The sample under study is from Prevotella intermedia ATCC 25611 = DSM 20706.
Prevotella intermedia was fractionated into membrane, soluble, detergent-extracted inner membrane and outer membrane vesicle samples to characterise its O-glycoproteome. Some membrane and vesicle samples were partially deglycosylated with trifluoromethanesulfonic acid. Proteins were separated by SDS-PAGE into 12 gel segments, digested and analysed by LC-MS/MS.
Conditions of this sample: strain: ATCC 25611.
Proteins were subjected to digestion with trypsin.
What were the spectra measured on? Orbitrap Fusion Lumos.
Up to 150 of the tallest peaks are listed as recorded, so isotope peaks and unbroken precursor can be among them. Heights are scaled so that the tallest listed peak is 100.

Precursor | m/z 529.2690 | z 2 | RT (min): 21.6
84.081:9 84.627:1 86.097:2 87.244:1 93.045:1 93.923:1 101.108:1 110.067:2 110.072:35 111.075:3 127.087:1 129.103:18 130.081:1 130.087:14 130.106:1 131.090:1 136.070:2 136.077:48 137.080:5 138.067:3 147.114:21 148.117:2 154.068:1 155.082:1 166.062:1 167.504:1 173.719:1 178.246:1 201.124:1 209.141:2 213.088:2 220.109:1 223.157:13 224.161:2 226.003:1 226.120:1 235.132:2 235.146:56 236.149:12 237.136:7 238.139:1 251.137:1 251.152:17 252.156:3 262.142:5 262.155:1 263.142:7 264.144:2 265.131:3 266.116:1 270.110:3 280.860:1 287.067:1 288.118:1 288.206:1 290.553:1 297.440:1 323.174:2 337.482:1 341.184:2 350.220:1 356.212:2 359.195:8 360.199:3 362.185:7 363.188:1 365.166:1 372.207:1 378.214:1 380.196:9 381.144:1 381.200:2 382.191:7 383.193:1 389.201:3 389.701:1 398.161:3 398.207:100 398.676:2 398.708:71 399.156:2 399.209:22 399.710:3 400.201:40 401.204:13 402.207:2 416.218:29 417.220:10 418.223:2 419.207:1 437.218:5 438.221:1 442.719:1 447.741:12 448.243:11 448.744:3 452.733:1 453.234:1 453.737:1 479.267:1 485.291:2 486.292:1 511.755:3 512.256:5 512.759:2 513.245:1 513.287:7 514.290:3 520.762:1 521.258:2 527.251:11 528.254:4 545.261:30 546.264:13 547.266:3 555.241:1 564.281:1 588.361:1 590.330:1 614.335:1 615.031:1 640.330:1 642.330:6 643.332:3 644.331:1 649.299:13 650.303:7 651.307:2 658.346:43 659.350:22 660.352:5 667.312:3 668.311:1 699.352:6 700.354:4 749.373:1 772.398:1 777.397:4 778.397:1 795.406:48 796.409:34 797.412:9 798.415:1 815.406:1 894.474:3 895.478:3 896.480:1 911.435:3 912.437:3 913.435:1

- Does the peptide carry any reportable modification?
  No reportable modification.

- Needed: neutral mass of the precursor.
  It comes to 1056.523 Da, via (m/z − 1.00728) × 2.

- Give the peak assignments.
  84.08 is immonium K-NH3, 86.10 is immonium L/I, 101.11 is immonium K, 110.07 is immonium H, 111.08 is immonium H+i, 127.09 is internal GP-CO, 129.10 is y1-H2O, 130.09 is y1-NH3, 130.11 is y1-H2O+i, 131.09 is y1-NH3+i, 136.08 is immonium Y, 137.08 is immonium Y+i, 147.11 is y1, 148.12 is y1+i, 155.08 is internal GP, 209.14 is internal VH-CO, 213.09 is internal PD, 223.16 is internal HI-CO, 224.16 is internal HI-CO+i, 235.15 is a2, 236.15 is a2+i, 237.14 is internal VH, 238.14 is internal VH+i, 251.15 is internal HI, 252.16 is internal HI+i, 262.14 is y2, 263.14 is b2, 264.14 is b2+i, 270.11 is internal GPD, 341.18 is y3-H2O, 350.22 is internal VHI, 359.20 is y3, 360.20 is y3+i, 362.19 is internal HIE-H2O, 363.19 is internal HIE-H2O+i, 372.21 is a3, 380.20 is internal HIE, 381.20 is internal HIE+i, 382.19 is b3-H2O, 383.19 is b3-H2O+i, 389.20 is y7-H2O(2+), 389.70 is y7-H2O(2+)+i, 398.21 is y7(2+), 398.71 is y7(2+)+i, 399.16 is internal EGPD, 399.21 is y7(2+)+2i, 399.71 is y7(2+)+3i, 400.20 is b3, 401.20 is b3+i, 402.21 is b3+2i, 416.22 is y4, 417.22 is y4+i, 418.22 is y4+2i, 437.22 is internal HIEG, 438.22 is internal HIEG+i, 447.74 is y8(2+), 448.24 is y8(2+)+i, 448.74 is y8(2+)+2i, 479.27 is internal VHIE, 485.29 is a4, 486.29 is a4+i, 513.29 is b4, 514.29 is b4+i, 520.76 is precursor-NH3(2+), 521.26 is precursor-NH3(2+)+i, 527.25 is y5-H2O, 528.25 is y5-H2O+i, 545.26 is y5, 546.26 is y5+i, 547.27 is y5+2i, 614.34 is a5, 640.33 is y6-H2O, 642.33 is b5, 643.33 is b5+i, 644.33 is b5+2i, 658.35 is y6, 659.35 is y6+i, 660.35 is y6+2i, 699.35 is b6, 700.35 is b6+i, 777.40 is y7-H2O, 778.40 is y7-H2O+i, 795.41 is y7, 796.41 is y7+i, 797.41 is y7+2i, 798.42 is y7+3i, 894.47 is y8, 895.48 is y8+i, 896.48 is y8+2i, 911.44 is b8

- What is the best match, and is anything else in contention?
  * YVHIEGPDK (prob. 99%)

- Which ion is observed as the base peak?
  At m/z 398.207: y7(2+), corresponding to the last 7 residues (HIEGPDK), charge 2+.

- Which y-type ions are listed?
  y1, y2, y3, y4, y5, y6, y7 and y8.

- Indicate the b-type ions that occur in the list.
  b2, b3, b4, b5, b6 and b8.

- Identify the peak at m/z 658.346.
  The peak at m/z 658.346 belongs to y6, i.e. the last 6 residues (IEGPDK), charge 1+.